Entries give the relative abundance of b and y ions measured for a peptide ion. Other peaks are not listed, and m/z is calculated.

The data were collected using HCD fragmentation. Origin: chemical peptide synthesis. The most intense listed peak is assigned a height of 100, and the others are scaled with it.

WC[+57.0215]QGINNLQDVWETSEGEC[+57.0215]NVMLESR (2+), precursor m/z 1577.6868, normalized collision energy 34
[175.12,96] <y1>;
[262.15,100] <y2>;
[347.12,49] <b2>;
[391.19,80] <y3>;
[504.28,69] <y4>;
[635.32,72] <y5>;
[1194.52,95] <y10>;
[1826.77,88] <y15>

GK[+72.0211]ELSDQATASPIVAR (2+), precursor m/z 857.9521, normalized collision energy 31
[175.12,28] <y1>;
[246.16,31] <y2>;
[258.14,100] <b2>;
[345.22,17] <y3>;
[387.19,93] <b3>;
[458.31,2] <y4>;
[500.27,19] <b4>;
[507.29,1] <y10^2>;
[555.36,50] <y5>;
[587.30,6] <b5>;
[608.32,1] <y12^2>;
[629.30,2] <b12^2>;
[642.39,43] <y6>;
[664.86,1] <y13^2>;
[702.33,3] <b6>;
[713.43,34] <y7>;
[729.38,2] <y14^2>;
[814.48,66] <y8>;
[829.44,1] <y15^2>;
[830.39,3] <b7>;
[885.52,47] <y9>;
[901.43,3] <b8>;
[1002.47,1] <b9>;
[1013.57,34] <y10>;
[1128.60,34] <y11>;
[1215.63,58] <y12>;
[1257.60,1] <b12>;
[1328.72,24] <y13>;
[1457.76,15] <y14>;
[1469.75,1] <b14>

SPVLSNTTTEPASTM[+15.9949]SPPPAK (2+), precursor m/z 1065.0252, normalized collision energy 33
[185.09,17] <b2>;
[284.16,70] <b3>;
[315.20,11] <y3>;
[397.24,25] <b4>;
[412.26,28] <y4>;
[484.28,12] <b5>;
[509.31,100] <y5>;
[596.34,11] <y6>;
[699.37,9] <b7>;
[1099.55,62] <y11>;
[1329.64,15] <y13>;
[1430.68,16] <y14>;
[1531.73,7] <y15>;
[1732.81,11] <y17>

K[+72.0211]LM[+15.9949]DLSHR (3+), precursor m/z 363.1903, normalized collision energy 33
[156.59,10] <y2^2>;
[175.12,57] <y1>;
[200.11,7] <y3^2>;
[231.13,4] <b3^2>;
[256.65,6] <y4^2>;
[312.18,34] <y2>;
[314.16,2] <y5^2>;
[314.21,22] <b2>;
[345.18,1] <b5^2>;
[387.68,3] <y6^2>;
[399.21,100] <y3>;
[444.22,2] <y7^2>;
[461.24,11] <b3>;
[512.29,25] <y4>;
[576.27,10] <b4>;
[627.32,34] <y5>;
[774.36,5] <y6>

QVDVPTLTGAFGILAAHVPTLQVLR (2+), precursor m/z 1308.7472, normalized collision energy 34
[175.12,21] <y1>;
[228.13,9] <b2>;
[343.16,34] <b3>;
[442.23,9] <b4>;
[515.33,5] <y4>;
[539.28,5] <b5>;
[628.41,4] <y5>;
[826.51,100] <y7>;
[925.58,26] <y8>;
[1062.64,37] <y9>;
[1088.14,14] <y21^2>;
[1133.68,30] <y10>;
[1137.67,5] <y22^2>;
[1204.72,35] <y11>;
[1317.80,46] <y12>;
[1430.88,10] <y13>;
[1487.91,32] <y14>;
[1634.97,24] <y15>;
[1706.01,10] <y16>;
[1763.03,32] <y17>;
[1864.08,24] <y18>

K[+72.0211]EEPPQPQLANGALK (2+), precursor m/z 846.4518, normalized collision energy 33
[147.11,18] <y1>;
[260.20,14] <y2>;
[330.17,43] <b2>;
[331.23,2] <y3>;
[388.26,8] <y4>;
[456.27,3] <y9^2>;
[459.21,54] <b3>;
[502.30,11] <y5>;
[520.30,2] <y10^2>;
[556.26,3] <b4>;
[568.82,7] <y11^2>;
[573.34,15] <y6>;
[617.35,100] <y12^2>;
[686.42,14] <y7>;
[781.37,9] <b6>;
[814.48,2] <y8>;
[911.53,100] <y9>;
[1039.59,4] <y10>;
[1136.64,32] <y11>;
[1233.69,75] <y12>;
[1362.74,8] <y13>

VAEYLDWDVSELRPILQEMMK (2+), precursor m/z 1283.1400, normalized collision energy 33
[147.11,27] <y1>;
[171.11,75] <b2>;
[278.15,27] <y2>;
[300.16,100] <b3>;
[409.19,22] <y3>;
[463.22,24] <b4>;
[538.24,20] <y4>;
[576.30,9] <b5>;
[666.29,9] <y5>;
[691.33,10] <b6>;
[779.38,9] <y6>;
[787.43,8] <y13^2>;
[877.41,4] <b7>;
[937.98,18] <y15^2>;
[989.52,21] <y8>;
[992.44,8] <b8>;
[995.49,10] <y16^2>;
[1133.57,5] <y18^2>;
[1145.62,17] <y9>;
[1258.70,30] <y10>;
[1387.74,10] <y11>;
[1474.78,52] <y12>;
[1573.84,37] <y13>;
[1576.76,13] <b13>;
[1688.87,38] <y14>;
[1874.95,19] <y15>;
[1989.98,22] <y16>

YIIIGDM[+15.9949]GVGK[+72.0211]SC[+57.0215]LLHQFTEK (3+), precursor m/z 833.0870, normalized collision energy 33
[147.11,15] <y1>;
[276.16,5] <y2>;
[277.15,100] <b2>;
[377.20,13] <y3>;
[390.24,26] <b3>;
[524.27,13] <y4>;
[652.33,19] <y5>;
[731.87,4] <y11^2>;
[760.38,3] <y12^2>;
[789.39,28] <y6>;
[838.43,3] <y14^2>;
[902.47,14] <y7>;
[997.97,5] <y17^2>;
[1015.56,7] <y8>;
[1519.76,6] <y12>

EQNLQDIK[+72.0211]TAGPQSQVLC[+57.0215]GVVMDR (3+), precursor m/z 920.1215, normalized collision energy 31
[175.12,100] <y1>;
[258.11,19] <b2>;
[290.15,31] <y2>;
[372.15,17] <b3>;
[418.69,1] <y7^2>;
[421.19,52] <y3>;
[485.24,17] <b4>;
[520.25,85] <y4>;
[521.26,23] <b8^2>;
[524.77,3] <y9^2>;
[571.79,2] <b9^2>;
[613.29,20] <b5>;
[619.32,19] <y5>;
[676.34,71] <y6>;
[728.32,25] <b6>;
[744.87,1] <y13^2>;
[773.38,26] <y14^2>;
[791.89,10] <b14^2>;
[841.41,30] <b7>;
[1041.52,12] <b8>;
[1042.01,4] <b18^2>;
[1073.54,3] <y19^2>;
[1142.57,15] <b9>;
[1213.61,13] <b10>;
[1235.11,5] <b22^2>;
[1263.62,5] <y11>;
[1270.63,1] <b11>;
[1545.75,15] <y14>

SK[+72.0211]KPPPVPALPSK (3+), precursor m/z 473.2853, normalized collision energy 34
[147.11,32] <y1>;
[234.14,11] <y2>;
[257.16,7] <b4^2>;
[288.16,12] <b2>;
[305.68,27] <b5^2>;
[306.69,28] <y6^2>;
[331.20,100] <y3>;
[354.21,23] <b6^2>;
[403.74,3] <b7^2>;
[444.28,19] <y4>;
[501.80,3] <y10^2>;
[513.30,19] <b4>;
[515.32,11] <y5>;
[610.36,10] <b5>;
[612.37,76] <y6>;
[711.44,4] <y7>;
[808.49,3] <y8>

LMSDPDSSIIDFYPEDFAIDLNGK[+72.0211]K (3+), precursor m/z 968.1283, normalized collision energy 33
[147.11,21] <y1>;
[245.13,17] <b2>;
[347.23,11] <y2>;
[404.25,35] <y3>;
[447.19,17] <b4>;
[518.29,29] <y4>;
[631.38,47] <y5>;
[659.27,7] <b6>;
[709.86,36] <y12^2>;
[746.40,93] <y6>;
[791.39,7] <y13^2>;
[833.33,23] <b8>;
[859.49,85] <y7>;
[930.53,54] <y8>;
[946.42,37] <b9>;
[1059.50,8] <b10>;
[1077.59,35] <y9>;
[1174.53,36] <b11>;
[1192.62,49] <y10>;
[1321.66,25] <y11>;
[1418.72,100] <y12>;
[1484.66,10] <b13>;
[1581.78,6] <y13>

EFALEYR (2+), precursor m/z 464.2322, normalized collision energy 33
[175.12,30] <y1>;
[277.12,11] <b2>;
[290.66,2] <y4^2>;
[338.18,94] <y2>;
[348.16,2] <b3>;
[467.22,89] <y3>;
[580.31,68] <y4>;
[651.35,100] <y5>;
[798.41,6] <y6>

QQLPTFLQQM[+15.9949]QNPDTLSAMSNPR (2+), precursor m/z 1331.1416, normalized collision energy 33
[175.12,15] <y1>;
[257.12,45] <b2>;
[272.17,63] <y2>;
[370.21,31] <b3>;
[386.21,13] <y3>;
[473.25,35] <y4>;
[604.29,23] <y5>;
[675.32,27] <y6>;
[715.38,17] <b6>;
[762.36,46] <y7>;
[828.46,7] <b7>;
[875.44,22] <y8>;
[976.49,41] <y9>;
[1091.52,7] <y10>;
[1188.57,100] <y11>;
[1302.61,32] <y12>;
[1430.67,14] <y13>;
[1577.70,9] <y14>;
[1833.82,8] <y16>

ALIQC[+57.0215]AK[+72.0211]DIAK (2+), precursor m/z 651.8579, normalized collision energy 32
[147.11,47] <y1>;
[185.13,100] <b2>;
[218.15,24] <y2>;
[298.21,21] <b3>;
[331.23,14] <y3>;
[359.21,1] <y6^2>;
[426.27,5] <b4>;
[429.23,1] <b7^2>;
[446.26,27] <y4>;
[578.81,1] <b10^2>;
[586.30,2] <b5>;
[646.38,18] <y5>;
[657.34,1] <b6>;
[717.41,37] <y6>;
[857.45,1] <b7>;
[972.48,2] <b8>;
[1005.50,1] <y8>;
[1118.59,11] <y9>